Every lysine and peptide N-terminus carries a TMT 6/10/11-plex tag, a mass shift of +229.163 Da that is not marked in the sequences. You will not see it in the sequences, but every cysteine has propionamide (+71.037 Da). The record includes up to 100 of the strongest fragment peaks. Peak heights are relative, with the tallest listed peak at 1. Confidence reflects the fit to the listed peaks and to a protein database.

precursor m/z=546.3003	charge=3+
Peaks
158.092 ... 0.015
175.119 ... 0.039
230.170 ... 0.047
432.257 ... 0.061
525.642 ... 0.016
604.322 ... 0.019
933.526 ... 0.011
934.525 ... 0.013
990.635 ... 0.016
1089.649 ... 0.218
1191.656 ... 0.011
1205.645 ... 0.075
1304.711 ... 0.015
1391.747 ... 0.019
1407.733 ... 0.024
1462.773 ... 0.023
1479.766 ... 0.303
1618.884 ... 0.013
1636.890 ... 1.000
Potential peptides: {"SEGTEKDVSAR": 0.90}
Modified residues: only the fixed ones
Formula: C62[13C]8H119N17[15N]2O25
Monoisotopic mass: 1635.8834 Da
Precursor error: -2.6 ppm
Share of listed intensity explained: 67%
Residues the ladder does not order: S1-E2, G3-D7
Marked peaks: precursor = 1636.890 | b_7 = 1205.645 | y_4 = 432.257 | tag ion = 230.170 | y_1 = 175.119 | b_10 = 1462.773 | b_9 = 1391.747 | b_8 = 1304.711 | y_1-NH3 = 158.092 | y_9 = 1191.656

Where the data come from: Sample species: Mus musculus. Recorded for this sample: material: brain myelin; mixed conditions: wild type and FA2H knockout at 6, 13 and 17 months. Proteins were subjected to digestion with trypsin. Instrument: LTQ Orbitrap Velos. These are deconvoluted peaks, so an ion of higher charge, the precursor included, can appear at its 1+ m/z.